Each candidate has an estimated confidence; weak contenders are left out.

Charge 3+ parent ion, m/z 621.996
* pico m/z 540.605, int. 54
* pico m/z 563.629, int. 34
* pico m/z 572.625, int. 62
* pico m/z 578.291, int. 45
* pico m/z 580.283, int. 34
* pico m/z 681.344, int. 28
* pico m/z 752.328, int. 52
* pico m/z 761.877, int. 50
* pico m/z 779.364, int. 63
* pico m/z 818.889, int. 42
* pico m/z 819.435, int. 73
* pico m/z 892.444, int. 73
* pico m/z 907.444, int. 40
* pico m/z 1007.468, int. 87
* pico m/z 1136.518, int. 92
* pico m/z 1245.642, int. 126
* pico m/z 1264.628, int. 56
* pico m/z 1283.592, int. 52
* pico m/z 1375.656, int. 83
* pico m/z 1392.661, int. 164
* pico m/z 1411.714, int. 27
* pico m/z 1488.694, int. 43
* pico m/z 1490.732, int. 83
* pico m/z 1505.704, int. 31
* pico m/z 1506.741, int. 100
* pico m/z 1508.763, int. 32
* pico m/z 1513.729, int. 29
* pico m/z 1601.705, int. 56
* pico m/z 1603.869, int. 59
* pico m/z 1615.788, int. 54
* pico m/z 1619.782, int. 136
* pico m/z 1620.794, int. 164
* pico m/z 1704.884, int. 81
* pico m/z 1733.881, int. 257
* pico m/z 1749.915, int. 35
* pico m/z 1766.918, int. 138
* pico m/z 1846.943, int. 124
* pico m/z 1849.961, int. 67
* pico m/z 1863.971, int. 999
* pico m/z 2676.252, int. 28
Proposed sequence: PEINTSHLDEKQVQLL
Probability correct: 0.99
Modifications: none; Elemental formula: C81H134N22O28; Calculated monoisotopic mass: 1862.9738 Da; Protein: Isopentenyl-diphosphate Delta-isomerase 1 (Idi1, P58044); Organism: Mus musculus; Observed mass: 1862.966 Da; Stretches of unproven order: I3-H7, V13-Q14
Marked peaks:
y14 2+	819.44
y15	1766.92
b7	779.36
b8	892.44
b9	1007.47
b10	1136.52
b11	1264.63
b12	1392.66
b14	1619.78
y15-NH3	1749.92
b12-NH3	1375.66
parent	1863.97
b14 M+1	1620.79

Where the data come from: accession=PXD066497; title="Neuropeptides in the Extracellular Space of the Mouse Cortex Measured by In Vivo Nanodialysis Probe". The sample originates from Mus musculus. Dialysate: collected in capillaries, C18 ZipTip cleanup. Tissue: three-step extraction (water, acidified acetone, 0.25% formic acid). nanoElute C18 column (75 µm x 150 mm), 0.1% formic acid/acetonitrile gradient, timsTOF Pro, DDA-PASEF or PRM-PASEF. Measurement was carried out with no protease digestion. MS/MS acquired on timsTOF Pro.